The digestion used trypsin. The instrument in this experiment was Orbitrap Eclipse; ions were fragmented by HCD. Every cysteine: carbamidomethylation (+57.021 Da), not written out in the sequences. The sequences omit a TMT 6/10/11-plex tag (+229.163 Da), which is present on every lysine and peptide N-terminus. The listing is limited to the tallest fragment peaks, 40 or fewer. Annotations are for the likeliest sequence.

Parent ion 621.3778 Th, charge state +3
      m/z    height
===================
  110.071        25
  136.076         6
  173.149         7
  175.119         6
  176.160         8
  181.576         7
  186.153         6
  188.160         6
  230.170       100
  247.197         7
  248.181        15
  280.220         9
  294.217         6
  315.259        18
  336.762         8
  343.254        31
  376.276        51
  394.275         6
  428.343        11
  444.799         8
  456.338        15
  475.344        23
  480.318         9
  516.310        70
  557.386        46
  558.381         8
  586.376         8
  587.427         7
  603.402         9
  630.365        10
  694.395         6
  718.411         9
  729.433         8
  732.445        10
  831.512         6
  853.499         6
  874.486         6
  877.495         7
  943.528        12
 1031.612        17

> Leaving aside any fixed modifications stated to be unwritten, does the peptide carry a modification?
Negative.

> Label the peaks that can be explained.
376.276 = y1, 475.344 = y2, 603.402 = y3, 732.445 = y4, 831.512 = y5, 587.427 = b1, 294.217 = b1 2+, 394.275 = b3 2+, 1031.612 = b5, 516.310 = b5 2+, 630.365 = b7 2+, 694.395 = b8 2+, 586.376 = y3-NH3, 230.170 = intact tag

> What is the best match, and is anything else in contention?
{"KLSEDVEQVK": 0.99}